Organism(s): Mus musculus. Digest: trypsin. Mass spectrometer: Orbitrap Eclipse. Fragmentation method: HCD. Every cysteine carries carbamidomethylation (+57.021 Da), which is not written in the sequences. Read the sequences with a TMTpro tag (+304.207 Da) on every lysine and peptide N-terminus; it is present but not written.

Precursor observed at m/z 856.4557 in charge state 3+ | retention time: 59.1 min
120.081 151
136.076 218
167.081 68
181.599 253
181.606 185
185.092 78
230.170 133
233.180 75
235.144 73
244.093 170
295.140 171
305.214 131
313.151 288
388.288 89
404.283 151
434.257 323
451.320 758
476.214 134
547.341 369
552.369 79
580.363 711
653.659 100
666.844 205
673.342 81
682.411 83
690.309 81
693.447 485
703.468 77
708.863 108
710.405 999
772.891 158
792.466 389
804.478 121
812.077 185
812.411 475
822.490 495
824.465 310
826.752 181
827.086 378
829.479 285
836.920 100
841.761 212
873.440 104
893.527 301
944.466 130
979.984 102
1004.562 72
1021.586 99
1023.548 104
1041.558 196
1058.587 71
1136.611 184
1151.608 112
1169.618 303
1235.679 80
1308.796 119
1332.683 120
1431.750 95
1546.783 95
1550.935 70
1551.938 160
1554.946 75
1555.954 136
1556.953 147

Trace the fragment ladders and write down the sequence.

The precursor at m/z 856.4557, charge 3+, has a neutral mass of 2566.345 Da.

y series, C-terminal residue first, counted from water plus a proton (19.018):
y1 451.320: +432.302 = K(+304.21)
y2 580.363: +129.043 = E
y3 693.447: +113.084 = L/I
y4 822.490: +129.043 = E
y5 893.527: +71.037 = A
y6 1021.586: +128.059 = Q
y7 1136.611: +115.025 = D
y8 1235.679: +99.068 = V
Whole peptide (MH+) minus the last y ion: 1331.67 = an unassigned stretch

The b-ion series, read from the N-terminus, with a start of 1.007 (one proton):
b1 434.257: +433.250 = E with the terminal +304.21
b2 547.341: +113.084 = L/I
b3 710.405: +163.064 = Y
b 1041.558: +331.153 = an unassigned stretch
b 1169.618: +128.060 = Q
b 1332.683: +163.065 = Y
b 1431.750: +99.067 = V
b 1546.783: +115.033 = D

From these steps alone: ELY<gap 331.153>QYVDQAELEK. I and L are not distinguished.

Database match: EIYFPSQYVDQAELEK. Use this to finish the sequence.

331.153 = FPS (calculated 331.153)
Peptide mass: 2566.345 Da (calculated).

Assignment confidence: firm
Labelled peaks: y1 at 451.320; y2 at 580.363; y3 at 693.447; y4 at 822.490; y5 at 893.527; y6 at 1021.586; y7 at 1136.611; y8 at 1235.679; b1 at 434.257; b2 at 547.341; b3 at 710.405; b6 at 1041.558; b7 at 1169.618; b8 at 1332.683; b9 at 1431.750; b10 at 1546.783; y4-H2O at 804.478; y6-NH3 at 1004.562; b6-H2O at 1023.548; b7-H2O at 1151.608; a3 at 682.411; internal PS-H2O at 167.081; internal PS at 185.092; internal DQ at 244.093; internal PSQ-H2O at 295.140; internal PSQ at 313.151; internal PSQY at 476.214; internal PSQYVD at 690.309; F immonium at 120.081; Y immonium at 136.076; intact tag at 305.214